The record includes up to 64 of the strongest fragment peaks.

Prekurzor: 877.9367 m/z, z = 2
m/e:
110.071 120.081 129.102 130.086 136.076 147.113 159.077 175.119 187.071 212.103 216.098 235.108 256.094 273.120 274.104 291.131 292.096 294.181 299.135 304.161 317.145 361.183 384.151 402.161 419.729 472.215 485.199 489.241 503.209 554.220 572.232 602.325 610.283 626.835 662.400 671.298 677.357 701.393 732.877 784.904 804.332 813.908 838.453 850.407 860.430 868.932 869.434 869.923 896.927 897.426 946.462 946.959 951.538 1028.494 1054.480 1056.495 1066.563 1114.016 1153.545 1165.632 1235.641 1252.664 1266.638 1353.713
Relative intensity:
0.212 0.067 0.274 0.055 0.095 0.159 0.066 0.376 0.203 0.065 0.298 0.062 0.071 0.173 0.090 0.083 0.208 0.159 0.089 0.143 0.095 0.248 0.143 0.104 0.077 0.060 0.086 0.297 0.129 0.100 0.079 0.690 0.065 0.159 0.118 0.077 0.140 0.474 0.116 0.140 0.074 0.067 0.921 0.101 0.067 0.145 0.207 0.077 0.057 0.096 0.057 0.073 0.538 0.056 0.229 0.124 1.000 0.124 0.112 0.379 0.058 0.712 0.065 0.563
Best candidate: ADSQTSVDIHVLQGER - very strong, 99%
Modified residues: none | Calculated mass: 1753.8595 Da | Intensity explained: 78% | Backbone bonds with an ion: 14 of 15 | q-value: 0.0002 | Protein's organism: Dehalobacter restrictus | Termini: one end was not made by the enzyme | Residues whose order the peaks leave open: A1-D2
Assigned peaks: imm. H (110.071), a2 (159.077), y1 (175.119), b2 (187.071), int. SQ (216.098), b3-H2O (256.094), b3 (274.104), int. SQT-H2O (299.135), y2 (304.161), int. SQT (317.145), y3 (361.183), b4-H2O (384.151), b4 (402.161), y4-NH3 (472.215), b5-H2O (485.199), y4 (489.241), b5 (503.209), b6-H2O (572.232), y5 (602.325), y11++ (626.835), b7-H2O (671.298), y12++ (677.357), y6 (701.393), y13-NH3++ (732.877), y14++ (784.904), b8 (804.332), y7 (838.453), prec-H2O++ (868.932), prec-H2O++ 13C (869.434), y8 (951.538), b10 (1054.480), y9 (1066.563), b11 (1153.545), y10 (1165.632), y11-NH3 (1235.641), y11 (1252.664), b12 (1266.638), y12 (1353.713)

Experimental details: The sample was digested using trypsin. Tandem mass spectra were obtained on Orbitrap Exploris 480 by means of HCD fragmentation.